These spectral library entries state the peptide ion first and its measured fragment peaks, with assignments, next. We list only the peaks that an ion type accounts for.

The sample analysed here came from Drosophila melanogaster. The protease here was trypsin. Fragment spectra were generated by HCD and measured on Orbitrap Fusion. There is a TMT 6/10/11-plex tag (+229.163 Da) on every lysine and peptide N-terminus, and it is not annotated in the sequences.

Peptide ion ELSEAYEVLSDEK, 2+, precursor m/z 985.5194
230.17 [100.0] = whole tag;
331.22 [27.5] = a1;
359.21 [64.4] = b1;
376.27 [37.1] = y1;
444.30 [11.2] = a2;
472.30 [28.8] = b2;
487.31 [6.0] = y2-H2O;
505.32 [67.2] = y2;
531.33 [5.4] = a3;
559.33 [25.0] = b3;
620.34 [15.9] = y3;
660.38 [16.4] = a4;
670.36 [6.1] = b4-H2O;
688.37 [50.5] = b4;
707.38 [35.4] = y4;
731.41 [6.2] = a5;
759.41 [46.6] = b5;
820.46 [30.5] = y5;
894.48 [8.3] = a6;
919.53 [18.9] = y6;
922.47 [31.6] = b6;
976.51 [6.5] = precursor-H2O²⁺;
977.01 [8.5] = precursor-NH3²⁺;
1023.52 [8.4] = a7;
1048.57 [15.0] = y7;
1051.51 [61.4] = b7;
1150.58 [31.2] = b8;
1211.63 [14.0] = y8;
1263.66 [9.5] = b9;
1282.67 [11.3] = y9;
1411.71 [4.3] = y10;
1465.72 [11.2] = b11;
1498.74 [9.5] = y11;
1611.83 [6.1] = y12
Conf.: firm, 99%

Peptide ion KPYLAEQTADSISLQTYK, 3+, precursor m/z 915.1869
136.08 [6.2] = immonium Y;
173.13 [11.5] = internal SI-CO;
201.12 [7.4] = internal SI;
230.17 [96.6] = whole tag;
294.22 [9.5] = b1²⁺;
376.27 [83.0] = y1;
424.27 [24.7] = b3²⁺;
480.82 [39.7] = b4²⁺;
516.33 [39.7] = b5²⁺;
539.34 [69.1] = y2;
559.43 [18.5] = a1;
580.86 [62.5] = b6²⁺;
587.43 [100.0] = b1;
640.39 [96.0] = y3;
644.89 [76.2] = b7²⁺;
686.40 [27.4] = b8-H2O²⁺;
695.41 [45.8] = b8²⁺;
721.92 [12.4] = b9-H2O²⁺;
722.42 [13.3] = b9-H2O²⁺ isotope;
730.93 [17.0] = b9²⁺;
750.43 [11.6] = y4-H2O;
751.42 [24.7] = y4-NH3;
768.44 [60.5] = y4;
779.44 [8.1] = b10-H2O²⁺;
779.93 [13.4] = b10-NH3²⁺;
788.44 [77.3] = b10²⁺;
788.94 [93.3] = b10²⁺ isotope;
819.55 [7.3] = a3;
822.95 [35.7] = b11-H2O²⁺;
823.45 [40.7] = b11-H2O²⁺ isotope;
831.96 [29.2] = b11²⁺;
832.46 [34.4] = b11²⁺ isotope;
847.54 [14.1] = b3;
879.49 [8.8] = b12-H2O²⁺;
881.53 [35.2] = y5;
923.01 [13.2] = b13-H2O²⁺;
923.51 [20.2] = b13-H2O²⁺ isotope;
932.63 [7.4] = a4;
950.55 [8.1] = y6-H2O;
951.54 [8.5] = y6-NH3;
960.63 [22.3] = b4;
968.56 [91.5] = y6;
1031.66 [19.2] = b5;
1081.64 [10.9] = y7;
1160.70 [28.3] = b6;
1168.67 [15.9] = y8;
1283.70 [13.0] = y9;
1288.76 [11.4] = b7;
1354.74 [8.0] = y10
Conf.: firm, 99%